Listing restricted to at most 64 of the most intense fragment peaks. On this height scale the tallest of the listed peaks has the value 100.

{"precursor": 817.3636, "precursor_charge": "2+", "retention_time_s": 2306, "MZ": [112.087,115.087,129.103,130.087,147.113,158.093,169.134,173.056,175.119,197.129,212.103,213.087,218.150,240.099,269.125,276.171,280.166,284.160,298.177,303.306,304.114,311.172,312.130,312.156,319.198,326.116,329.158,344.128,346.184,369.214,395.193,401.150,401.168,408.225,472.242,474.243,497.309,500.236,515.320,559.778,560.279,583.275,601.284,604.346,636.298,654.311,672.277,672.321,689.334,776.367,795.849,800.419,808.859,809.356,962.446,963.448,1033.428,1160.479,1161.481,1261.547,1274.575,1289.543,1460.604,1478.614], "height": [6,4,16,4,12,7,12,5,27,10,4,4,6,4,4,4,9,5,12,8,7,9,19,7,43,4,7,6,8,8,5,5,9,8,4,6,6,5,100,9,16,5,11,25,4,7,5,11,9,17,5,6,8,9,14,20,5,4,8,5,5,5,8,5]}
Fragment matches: 175.12 is y1 +R | 346.18 is y3 +GN | 474.24 is y4 +Q | 689.33 is y6 +SQ | 776.37 is y7 +S | 962.45 is y8 +W | 559.78 is y9²⁺ +R | 344.13 is b3 +C[+39.9949]TV | 401.15 is b4 +G | 672.28 is b6 +DR | 1160.48 is b10 | 158.09 is y1-NH3 | 329.16 is y3-NH3 | 326.12 is b3-H2O | 112.09 is immonium R-NH3
Top candidate: C[+39.9949]TVGDRWSSQQGNR [medium]
Observed mass: 1632.713 Da

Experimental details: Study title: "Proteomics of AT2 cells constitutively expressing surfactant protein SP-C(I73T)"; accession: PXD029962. Sample origin: Mus musculus. Experimental condition: strain: C57BL/6J; material: isolated lung alveolar type 2 cells; genotype: wild type (WT/CreERT). The digestion used trypsin. Note that the data were acquired on Q Exactive HF with HCD fragmentation.